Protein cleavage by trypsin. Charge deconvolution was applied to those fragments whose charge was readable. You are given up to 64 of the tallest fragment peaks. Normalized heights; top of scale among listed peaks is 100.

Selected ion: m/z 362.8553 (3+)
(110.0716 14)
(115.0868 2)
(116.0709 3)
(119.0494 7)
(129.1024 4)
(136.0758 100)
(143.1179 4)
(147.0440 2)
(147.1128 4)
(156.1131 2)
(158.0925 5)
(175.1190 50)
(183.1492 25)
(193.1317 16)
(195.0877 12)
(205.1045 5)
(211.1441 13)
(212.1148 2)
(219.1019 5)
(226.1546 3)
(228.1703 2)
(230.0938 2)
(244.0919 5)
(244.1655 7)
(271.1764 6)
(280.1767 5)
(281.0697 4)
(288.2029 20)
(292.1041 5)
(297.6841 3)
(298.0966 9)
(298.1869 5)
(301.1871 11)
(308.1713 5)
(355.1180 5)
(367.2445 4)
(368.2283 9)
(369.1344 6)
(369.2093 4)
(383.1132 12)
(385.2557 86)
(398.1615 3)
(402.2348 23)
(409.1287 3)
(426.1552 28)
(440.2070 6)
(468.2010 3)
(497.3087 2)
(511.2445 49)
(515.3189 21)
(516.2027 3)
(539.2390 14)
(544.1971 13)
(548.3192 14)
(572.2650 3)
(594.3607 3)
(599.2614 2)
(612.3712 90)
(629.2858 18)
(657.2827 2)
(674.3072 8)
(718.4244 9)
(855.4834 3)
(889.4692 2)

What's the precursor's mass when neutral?
Evaluating 3 × (m/z − 1.00728) gives 1085.544 Da.

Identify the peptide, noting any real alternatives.
AC(+57.02)HGIYPLR
Confidence in the match: 99%

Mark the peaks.
y1+ 175.1190
y2+ 288.2029
y3+ 385.2557
y3++ 193.1317
y4+ 548.3192
y6+ 718.4244
y7+ 855.4834
b3+ 369.1344
b4+ 426.1552
b5+ 539.2390
y1-NH3+ 158.0925
y2-NH3+ 271.1764
y3-H2O+ 367.2445
y3-NH3+ 368.2283
a4+ 398.1615
a5+ 511.2445
internal PL-CO 183.1492
internal HG 195.0877
internal PL 211.1441
internal C(+57.02)H 298.0966
internal HGI 308.1713
internal C(+57.02)HG 355.1180
internal C(+57.02)HGI 468.2010
H immonium 110.0716
Y immonium 136.0758